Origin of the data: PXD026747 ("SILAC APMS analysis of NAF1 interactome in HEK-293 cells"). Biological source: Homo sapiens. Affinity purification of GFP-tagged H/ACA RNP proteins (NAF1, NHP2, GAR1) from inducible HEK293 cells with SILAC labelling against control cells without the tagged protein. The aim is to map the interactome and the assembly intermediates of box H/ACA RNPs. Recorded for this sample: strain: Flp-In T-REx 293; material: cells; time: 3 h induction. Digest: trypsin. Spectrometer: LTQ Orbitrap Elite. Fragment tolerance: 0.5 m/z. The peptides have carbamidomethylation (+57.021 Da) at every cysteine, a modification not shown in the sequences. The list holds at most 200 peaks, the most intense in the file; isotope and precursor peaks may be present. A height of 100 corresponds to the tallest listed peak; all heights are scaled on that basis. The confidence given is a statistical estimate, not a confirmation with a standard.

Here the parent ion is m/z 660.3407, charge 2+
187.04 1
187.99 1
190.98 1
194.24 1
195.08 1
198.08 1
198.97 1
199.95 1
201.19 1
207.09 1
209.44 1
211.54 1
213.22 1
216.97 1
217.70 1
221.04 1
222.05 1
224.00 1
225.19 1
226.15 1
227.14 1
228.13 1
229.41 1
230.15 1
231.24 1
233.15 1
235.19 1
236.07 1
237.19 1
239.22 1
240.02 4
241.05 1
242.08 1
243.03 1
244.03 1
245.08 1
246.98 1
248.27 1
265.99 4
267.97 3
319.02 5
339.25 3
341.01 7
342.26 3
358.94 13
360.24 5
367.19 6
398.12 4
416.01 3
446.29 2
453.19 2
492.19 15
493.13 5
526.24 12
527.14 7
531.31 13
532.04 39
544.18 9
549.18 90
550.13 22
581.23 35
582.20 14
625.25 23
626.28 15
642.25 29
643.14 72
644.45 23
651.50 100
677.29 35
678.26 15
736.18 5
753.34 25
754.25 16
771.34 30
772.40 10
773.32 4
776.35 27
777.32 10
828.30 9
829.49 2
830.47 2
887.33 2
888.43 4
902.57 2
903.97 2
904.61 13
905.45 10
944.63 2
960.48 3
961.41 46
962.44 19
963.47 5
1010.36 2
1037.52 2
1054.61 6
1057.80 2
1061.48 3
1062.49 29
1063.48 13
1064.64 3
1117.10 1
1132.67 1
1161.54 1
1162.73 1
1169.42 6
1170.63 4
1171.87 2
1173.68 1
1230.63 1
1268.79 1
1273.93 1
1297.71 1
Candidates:
1. GTVTGQVQGPEDK[Label:2H(4)], 0.99
Formula: C54H86[2H]4N16O22 | Monoisotopic mass: 1318.6667 Da | Error: +0.1 ppm | Share of listed intensity explained: 77% | Backbone bonds with an ion: 10 of 12 | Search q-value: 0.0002 | Organism: Homo sapiens | Observed mass: 1318.667 Da | Order taken from the database: G1-T2, P10-E11
Fragment matches:
- b3-H2O, 240.02
- y2, 265.99
- y6++, 339.25
- b4-H2O, 341.01
- b5-H2O, 398.12
- b5, 416.01
- y4, 492.19
- y4 isotope, 493.13
- b6-H2O, 526.24
- y10++, 532.04
- b6, 544.18
- y5, 549.18
- y5 isotope, 550.13
- y11++, 581.23
- b7-H2O, 625.25
- b7, 643.14
- parent-H2O++, 651.50
- y6, 677.29
- y6 isotope, 678.26
- b8-H2O, 753.34
- b8-H2O isotope, 754.25
- b8, 771.34
- b8 isotope, 772.40
- y7, 776.35
- y7 isotope, 777.32
- b9, 828.30
- b9 isotope, 829.49
- y8-NH3, 887.33
- y9, 961.41
- y9 isotope, 962.44
- b11-NH3, 1037.52
- b11, 1054.61
- y10, 1062.49
- y10 isotope, 1063.48
- b12, 1169.42